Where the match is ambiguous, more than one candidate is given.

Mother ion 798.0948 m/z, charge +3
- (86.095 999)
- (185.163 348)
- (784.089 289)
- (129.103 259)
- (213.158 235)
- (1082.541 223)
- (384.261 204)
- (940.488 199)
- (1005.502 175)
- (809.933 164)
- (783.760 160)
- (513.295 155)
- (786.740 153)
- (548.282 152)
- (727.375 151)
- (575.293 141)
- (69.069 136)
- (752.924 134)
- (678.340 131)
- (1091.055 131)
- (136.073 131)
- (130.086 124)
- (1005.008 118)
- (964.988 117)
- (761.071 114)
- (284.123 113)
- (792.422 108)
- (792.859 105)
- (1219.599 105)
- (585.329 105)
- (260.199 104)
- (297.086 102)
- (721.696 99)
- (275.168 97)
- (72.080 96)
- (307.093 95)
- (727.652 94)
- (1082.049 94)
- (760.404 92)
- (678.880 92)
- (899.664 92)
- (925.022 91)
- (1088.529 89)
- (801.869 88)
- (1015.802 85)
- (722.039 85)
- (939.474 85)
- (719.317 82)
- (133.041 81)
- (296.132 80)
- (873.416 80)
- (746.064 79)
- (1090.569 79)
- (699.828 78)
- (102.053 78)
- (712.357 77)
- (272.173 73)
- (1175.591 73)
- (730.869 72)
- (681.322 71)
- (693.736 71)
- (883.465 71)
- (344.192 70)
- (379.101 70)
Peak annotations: 260.199 = y2 +LK | 678.880 = y12(2+) | 809.933 = y14(2+) +DF | 883.465 = y15(2+) +F | 940.488 = y16(2+) +N | 1005.008 = y17(2+) +E | 1090.569 = y18(2+) +K(carb) | 727.375 = y18(3+) | 213.158 = b2 +IV | 384.261 = b3 +K(carb) | 513.295 = b4 +E | 129.103 = y1-18 | 130.086 = y1-17 | 585.329 = y5-17 | 1082.049 = y18-17(2+) | 1175.591 = b9-17 | 185.163 = a2 | 792.422 = p-17(3+) | 72.080 = imm. V | 86.095 = imm. L/I | 102.053 = imm. E | 1005.502 = y17(2+) iso1
Top hit: IVK(carb)ENFDFRPGM(ox)IAINLDLK [very low]

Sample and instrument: This sample is of Morus alba origin. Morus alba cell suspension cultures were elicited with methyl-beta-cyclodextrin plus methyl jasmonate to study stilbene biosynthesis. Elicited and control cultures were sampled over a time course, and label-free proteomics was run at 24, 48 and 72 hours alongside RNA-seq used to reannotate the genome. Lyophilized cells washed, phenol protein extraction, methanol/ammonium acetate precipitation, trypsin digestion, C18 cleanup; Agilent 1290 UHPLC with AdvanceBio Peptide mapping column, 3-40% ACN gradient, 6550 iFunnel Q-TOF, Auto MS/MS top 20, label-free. The sample: material: suspension culture cells; extract: total protein, phenol extraction, tryptic digest. The proteins were cleaved with trypsin. Spectra were acquired by CID fragmentation; the instrument was 6550 iFunnel Q-TOF LC/MS.